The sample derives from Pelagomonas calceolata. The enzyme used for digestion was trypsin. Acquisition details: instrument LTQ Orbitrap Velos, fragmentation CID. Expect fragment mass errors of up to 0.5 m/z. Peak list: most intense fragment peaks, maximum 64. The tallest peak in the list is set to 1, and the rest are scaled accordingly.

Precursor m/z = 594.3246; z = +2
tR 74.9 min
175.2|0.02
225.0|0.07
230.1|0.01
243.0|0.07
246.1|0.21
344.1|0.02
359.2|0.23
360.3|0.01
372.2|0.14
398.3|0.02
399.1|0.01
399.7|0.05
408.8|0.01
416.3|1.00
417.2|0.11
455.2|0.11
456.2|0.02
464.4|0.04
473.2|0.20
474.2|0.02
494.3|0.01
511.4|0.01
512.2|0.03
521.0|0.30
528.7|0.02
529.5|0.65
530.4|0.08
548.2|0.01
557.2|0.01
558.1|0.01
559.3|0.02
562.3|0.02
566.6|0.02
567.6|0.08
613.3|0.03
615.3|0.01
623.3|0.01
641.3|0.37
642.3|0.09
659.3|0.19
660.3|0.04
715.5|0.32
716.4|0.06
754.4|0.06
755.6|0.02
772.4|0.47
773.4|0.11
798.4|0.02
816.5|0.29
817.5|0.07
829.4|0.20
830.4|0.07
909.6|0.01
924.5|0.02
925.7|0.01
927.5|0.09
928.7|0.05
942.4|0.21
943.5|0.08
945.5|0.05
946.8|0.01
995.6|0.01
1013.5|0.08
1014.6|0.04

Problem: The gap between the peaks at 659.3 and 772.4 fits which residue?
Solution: Here the gap is 113.1, a match for leucine or isoleucine (L/I) with its residue mass of 113.1.

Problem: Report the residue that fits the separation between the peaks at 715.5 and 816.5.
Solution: The separation is 101.0, consistent with threonine (T) at residue mass 101.0.

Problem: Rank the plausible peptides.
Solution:
- [+42.0106]-SLETWIGLAR [99%]

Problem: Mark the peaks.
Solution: 175.2: y1, 246.1: y2, 359.2: y3, 416.3: y4, 529.5: y5, 715.5: y6, 816.5: y7, 945.5: y8, 243.0: b2, 372.2: b3, 473.2: b4, 659.3: b5, 772.4: b6, 829.4: b7, 942.4: b8, 1013.5: b9, 398.3: y4-H2O, 399.7: y7-H2O²⁺, 927.5: y8-H2O, 464.4: y8-H2O²⁺, 521.0: y9-H2O²⁺, 225.0: b2-H2O, 455.2: b4-H2O, 641.3: b5-H2O, 754.4: b6-H2O, 360.3: y3+i, 417.2: y4+i, 456.2: b4-H2O+i, 474.2: b4+i, 530.4: y5+i, 642.3: b5-H2O+i, 660.3: b5+i, 716.4: y6+i, 755.6: b6-H2O+i, 773.4: b6+i, 817.5: y7+i, 830.4: b7+i, 928.7: y8-H2O+i, 943.5: b8+i, 1014.6: b9+i

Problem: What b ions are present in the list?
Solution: b2, b3, b4, b5, b6, b7, b8 and b9.

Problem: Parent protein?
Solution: Uncharacterized protein (PECAL_3P15670, A0A8J2SIT1), residues 2 to 11.

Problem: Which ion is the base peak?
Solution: m/z 416.3 is assigned as y4, that is, the last 4 residues (GLAR), charge 1+.

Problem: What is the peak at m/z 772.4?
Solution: m/z 772.4 is labelled b6, which refers to the first 6 residues (SLETWI), charge 1+.